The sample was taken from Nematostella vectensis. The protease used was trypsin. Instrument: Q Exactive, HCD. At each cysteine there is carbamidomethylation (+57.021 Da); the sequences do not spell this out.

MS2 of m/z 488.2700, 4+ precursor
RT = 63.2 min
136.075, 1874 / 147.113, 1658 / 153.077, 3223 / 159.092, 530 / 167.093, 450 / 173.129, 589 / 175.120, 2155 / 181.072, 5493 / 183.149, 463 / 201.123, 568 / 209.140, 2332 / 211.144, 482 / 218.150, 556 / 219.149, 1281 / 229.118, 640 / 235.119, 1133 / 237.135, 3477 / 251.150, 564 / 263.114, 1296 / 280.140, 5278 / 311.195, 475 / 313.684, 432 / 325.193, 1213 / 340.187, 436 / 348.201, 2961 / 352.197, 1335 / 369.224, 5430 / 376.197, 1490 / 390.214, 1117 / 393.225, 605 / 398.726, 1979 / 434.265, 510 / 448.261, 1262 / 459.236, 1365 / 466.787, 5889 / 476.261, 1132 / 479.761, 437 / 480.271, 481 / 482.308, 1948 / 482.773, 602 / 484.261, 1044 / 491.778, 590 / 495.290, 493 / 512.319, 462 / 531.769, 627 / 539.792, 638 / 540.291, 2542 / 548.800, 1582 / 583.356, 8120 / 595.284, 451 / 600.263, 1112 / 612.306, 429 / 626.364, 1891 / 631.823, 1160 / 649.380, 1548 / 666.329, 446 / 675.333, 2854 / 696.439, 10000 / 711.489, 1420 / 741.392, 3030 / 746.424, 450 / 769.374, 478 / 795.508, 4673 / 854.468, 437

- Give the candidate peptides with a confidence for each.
  KGLNVHFVSNIDGTHLAK
Confidence in the match: 0.99

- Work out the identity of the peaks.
  741.392 -> y7+, 540.291 -> b10-NH3++, 398.726 -> b7++, 626.364 -> y6+, 147.113 -> y1+, 548.800 -> b10++, 649.380 -> b6+, 352.197 -> internal THL, 448.261 -> b8++, 325.193 -> b6++, 390.214 -> b7-NH3++, 539.792 -> b10-H2O++, 482.773 -> b9-H2O++, 491.778 -> b9++, 201.123 -> y2-NH3+, 218.150 -> y2+, 495.290 -> b5-NH3+, 512.319 -> b5+, 854.468 -> y8+, 313.684 -> y6++

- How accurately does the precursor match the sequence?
  Since the calculated m/z is 488.2693, the error works out to +1.3 ppm.

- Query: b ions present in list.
  b5, b6, b7, b8, b9 and b10.

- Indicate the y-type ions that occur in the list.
  y1, y2, y6, y7 and y8.